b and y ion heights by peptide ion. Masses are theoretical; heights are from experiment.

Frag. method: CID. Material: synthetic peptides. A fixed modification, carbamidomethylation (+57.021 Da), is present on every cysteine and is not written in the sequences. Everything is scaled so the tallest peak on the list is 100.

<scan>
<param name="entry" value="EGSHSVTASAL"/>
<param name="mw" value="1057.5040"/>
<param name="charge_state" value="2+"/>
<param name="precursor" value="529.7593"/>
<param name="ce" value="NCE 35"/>
<mass>187.071 203.139 274.103 290.171 299.135 349.659 361.208 385.177 393.211 411.162 428.693 462.256 464.212 465.238 498.194 561.324 597.263 648.356 698.310 769.348 785.415 856.380 872.447 927.417 929.469</mass>
<i>1 14 1 9 1 1 6 6 1 6 23 16 100 28 5 1 16 1 13 33 1 34 1 26 1</i>
<annotation>"b2" "y2" "b3" "y3" "b6^2+" "b7^2+" "y4" "b8^2+" "y8^2+" "b4" "b9^2+" "y5" "b10^2+" "y10^2+" "b5" "y6" "b6" "y7" "b7" "b8" "y8" "b9" "y9" "b10" "y10"</annotation>
</scan>

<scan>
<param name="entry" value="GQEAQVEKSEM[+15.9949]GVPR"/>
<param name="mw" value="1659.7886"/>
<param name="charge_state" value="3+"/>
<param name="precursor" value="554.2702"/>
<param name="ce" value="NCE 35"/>
<mass>175.119 186.087 186.124 272.172 288.152 315.130 352.673 371.240 386.167 396.189 428.262 435.719 460.237 479.235 514.226 524.758 543.757 574.292 575.297 613.294 617.274 638.322 645.785 673.840 695.319 704.340 738.362 742.337 743.846 791.372 802.391 870.432 919.467 957.464 1048.509 1086.506 1147.578 1233.542 1290.563</mass>
<i>1 10 10 15 4 8 2 2 6 3 14 1 13 3 7 21 11 31 22 9 10 24 2 38 15 3 100 4 2 3 1 2 1 1 1 2 1 1 1</i>
<annotation>"y1" "b2" "y3^2+" "y2" "y5^2+" "b3" "y6^2+" "y3" "b4" "y7^2+" "y4" "b8^2+" "y8^2+" "b9^2+" "b5" "y9^2+" "b10^2+" "y10^2+" "y5" "b6" "b11^2+" "y11^2+" "b12^2+" "y12^2+" "b13^2+" "y6" "y13^2+" "b7" "b14^2+" "y7" "y14^2+" "b8" "y8" "b9" "y9" "b10" "y10" "b11" "b12"</annotation>
</scan>

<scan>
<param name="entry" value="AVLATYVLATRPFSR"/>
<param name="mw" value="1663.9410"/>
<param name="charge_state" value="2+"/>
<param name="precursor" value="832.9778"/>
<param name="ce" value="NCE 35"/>
<mass>262.151 284.197 355.234 409.219 456.282 474.275 506.272 523.809 580.345 605.341 619.345 655.864 662.373 691.383 702.406 718.413 747.925 763.421 797.459 834.458 902.535 947.542 1003.582 1046.611 1159.683 1209.674 1256.736 1310.722 1381.759 1403.805 1490.837 1494.843</mass>
<i>2 11 7 3 5 9 100 5 1 17 14 12 10 27 8 12 36 10 7 2 6 22 2 15 62 8 1 9 4 4 20 2</i>
<annotation>"y2" "b3" "b4" "y3" "b5" "y8^2+" "y4" "y9^2+" "b11^2+" "y10^2+" "b6" "y11^2+" "y5" "y12^2+" "b13^2+" "b7" "y13^2+" "y6" "y14^2+" "y7" "b9" "y8" "b10" "y9" "b11" "y10" "b12" "y11" "y12" "b13" "b14" "y13"</annotation>
</scan>

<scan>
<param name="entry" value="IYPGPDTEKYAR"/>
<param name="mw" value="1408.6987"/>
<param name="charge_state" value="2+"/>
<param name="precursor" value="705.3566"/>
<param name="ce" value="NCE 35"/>
<mass>246.156 277.155 374.207 384.206 409.219 431.229 490.246 501.251 518.757 528.282 537.314 567.283 582.782 618.301 643.309 648.815 666.357 744.356 767.405 873.399 882.432 979.484 1001.494 1036.506 1133.559 1164.557 1235.594 1296.622</mass>
<i>1 1 1 1 1 1 2 1 1 1 1 100 1 1 1 5 1 1 1 1 1 1 1 1 6 1 1 1</i>
<annotation>"y2" "b2" "b3" "y6^2+" "y3" "b4" "y8^2+" "b9^2+" "y9^2+" "b5" "y4" "y10^2+" "b10^2+" "b11^2+" "b6" "y11^2+" "y5" "b7" "y6" "b8" "y7" "y8" "b9" "y9" "y10" "b10" "b11" "y11"</annotation>
</scan>

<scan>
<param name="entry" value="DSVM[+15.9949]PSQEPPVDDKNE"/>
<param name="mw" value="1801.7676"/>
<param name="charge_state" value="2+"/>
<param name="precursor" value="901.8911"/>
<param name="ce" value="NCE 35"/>
<mass>262.103 302.135 390.198 449.170 457.217 505.225 546.223 620.252 629.283 633.255 677.810 719.321 751.327 761.313 771.343 800.862 816.373 828.365 844.378 890.356 913.426 987.409 1042.469 1084.462 1170.527 1183.530 1257.559 1298.557 1354.612 1413.584 1501.647 1541.679 1600.716</mass>
<i>1 3 3 16 1 9 1 26 1 2 14 5 51 7 1 11 6 13 5 41 100 3 10 1 2 24 2 7 65 3 3 2 1</i>
<annotation>"y2" "b3" "y3" "b4" "y8^2+" "y4" "b5" "y5" "y11^2+" "b6" "y12^2+" "y6" "y13^2+" "b7" "b14^2+" "y14^2+" "y7" "b15^2+" "y15^2+" "b8" "y8" "b9" "y9" "b10" "y10" "b11" "y11" "b12" "y12" "b13" "y13" "b14" "y14"</annotation>
</scan>

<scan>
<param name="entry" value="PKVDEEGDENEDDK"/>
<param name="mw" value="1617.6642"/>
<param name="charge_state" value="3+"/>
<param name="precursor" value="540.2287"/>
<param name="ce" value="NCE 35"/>
<mass>163.115 189.087 220.629 226.155 253.608 262.140 285.150 310.630 325.223 349.671 375.151 377.167 378.182 432.665 435.696 440.250 461.175 500.217 506.209 525.697 557.238 569.293 590.218 620.252 647.731 679.273 697.266 698.336 736.787 749.295 755.357 761.313 864.322 870.384 921.343 999.427 1050.386 1113.469 1179.428 1242.512 1294.455 1357.539</mass>
<i>1 1 4 12 2 39 2 5 4 21 4 19 13 8 87 20 17 23 24 4 8 12 5 63 2 100 12 38 36 40 12 7 15 15 29 5 2 1 1 1 1 1</i>
<annotation>"b3^2+" "y3^2+" "b4^2+" "b2" "y4^2+" "y2" "b5^2+" "y5^2+" "b3" "b6^2+" "y6^2+" "y3" "b7^2+" "y7^2+" "b8^2+" "b4" "y8^2+" "b9^2+" "y4" "y9^2+" "b10^2+" "b5" "y10^2+" "y5" "y11^2+" "b12^2+" "y12^2+" "b6" "b13^2+" "y6" "b7" "y13^2+" "y7" "b8" "y8" "b9" "y9" "b10" "y10" "b11" "y11" "b12"</annotation>
</scan>

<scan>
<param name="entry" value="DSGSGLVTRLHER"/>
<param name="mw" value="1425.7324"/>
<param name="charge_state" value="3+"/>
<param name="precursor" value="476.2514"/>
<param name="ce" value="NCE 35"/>
<mass>175.119 203.066 221.114 260.088 304.162 347.120 355.706 404.141 406.230 437.225 441.220 455.764 493.767 512.307 517.225 540.817 554.305 562.296 584.333 612.844 616.294 626.818 656.360 710.406 717.341 811.453 873.442 910.522 986.527 1080.627</mass>
<i>8 8 1 2 1 3 1 2 5 1 5 18 1 6 1 28 1 1 20 100 1 1 3 1 1 1 1 1 1 1</i>
<annotation>"y1" "b2" "y3^2+" "b3" "y2" "b4" "y5^2+" "b5" "y6^2+" "b9^2+" "y3" "y7^2+" "b10^2+" "y8^2+" "b6" "y9^2+" "y4" "b11^2+" "y10^2+" "y11^2+" "b7" "b12^2+" "y12^2+" "y5" "b8" "y6" "b9" "y7" "b10" "y9"</annotation>
</scan>

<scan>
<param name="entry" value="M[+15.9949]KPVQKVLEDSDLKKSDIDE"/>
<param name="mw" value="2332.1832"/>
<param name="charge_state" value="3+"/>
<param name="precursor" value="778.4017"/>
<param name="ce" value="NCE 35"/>
<mass>263.087 276.138 373.190 376.171 414.244 470.786 472.259 474.256 491.198 535.307 575.285 578.230 592.821 600.317 632.799 636.337 693.850 697.320 706.325 728.412 750.392 753.862 803.396 814.440 827.481 834.420 867.444 878.487 922.003 931.473 940.565 947.504 979.517 981.007 1029.534 1036.059 1062.531 1069.607 1093.572 1093.581 1149.563 1184.634 1264.590 1386.693 1393.633 1499.777 1506.717 1605.785 1733.880</mass>
<i>2 4 1 1 1 2 1 2 1 3 7 1 4 1 7 1 5 3 10 2 6 2 3 2 1 4 2 4 2 4 1 9 6 4 100 6 2 1 3 3 3 4 2 1 1 1 1 1 1</i>
<annotation>"y2" "b2" "b3" "y3" "b7^2+" "b8^2+" "b4" "y8^2+" "y4" "b9^2+" "y10^2+" "y5" "b10^2+" "b5" "y11^2+" "b11^2+" "b12^2+" "y12^2+" "y6" "b6" "b13^2+" "y13^2+" "y14^2+" "b14^2+" "b7" "y7" "y15^2+" "b15^2+" "b16^2+" "y16^2+" "b8" "y8" "b17^2+" "y17^2+" "y18^2+" "b18^2+" "y9" "b9" "b19^2+" "y19^2+" "y10" "b10" "y11" "b12" "y12" "b13" "y13" "y14" "y15"</annotation>
</scan>

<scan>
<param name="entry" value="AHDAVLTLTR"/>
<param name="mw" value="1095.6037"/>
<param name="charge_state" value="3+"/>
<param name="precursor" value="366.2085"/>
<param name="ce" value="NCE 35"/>
<mass>175.119 195.129 198.087 209.103 245.653 247.622 276.167 302.195 304.164 324.130 351.729 354.687 387.248 389.251 395.167 411.229 444.761 461.753 490.298 494.236 513.291 603.382 607.320 708.367 821.452</mass>
<i>4 8 1 17 61 5 47 44 82 2 2 100 1 54 11 35 1 9 88 64 1 7 37 8 1</i>
<annotation>"y1" "y3^2+" "b4^2+" "b2" "y4^2+" "b5^2+" "y2" "y5^2+" "b6^2+" "b3" "y6^2+" "b7^2+" "y7^2+" "y3" "b4" "b8^2+" "y8^2+" "b9^2+" "y4" "b5" "y9^2+" "y5" "b6" "b7" "b8"</annotation>
</scan>

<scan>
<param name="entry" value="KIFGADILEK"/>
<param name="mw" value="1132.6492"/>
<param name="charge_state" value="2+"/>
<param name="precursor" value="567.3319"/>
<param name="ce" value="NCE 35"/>
<mass>242.186 259.160 276.155 373.208 373.216 389.239 389.255 429.758 446.276 446.742 494.279 502.324 503.284 517.313 617.350 632.340 688.388 745.409 745.424 858.508 892.477 987.551 1005.562</mass>
<i>8 1 3 1 1 7 7 1 1 2 1 24 7 3 6 15 3 28 28 7 100 13 52</i>
<annotation>"b2" "b5^2+" "y2" "y7^2+" "b7^2+" "y3" "b3" "b8^2+" "b4" "y8^2+" "b9^2+" "y4" "y9^2+" "b5" "y5" "b6" "y6" "y7" "b7" "b8" "y8" "b9" "y9"</annotation>
</scan>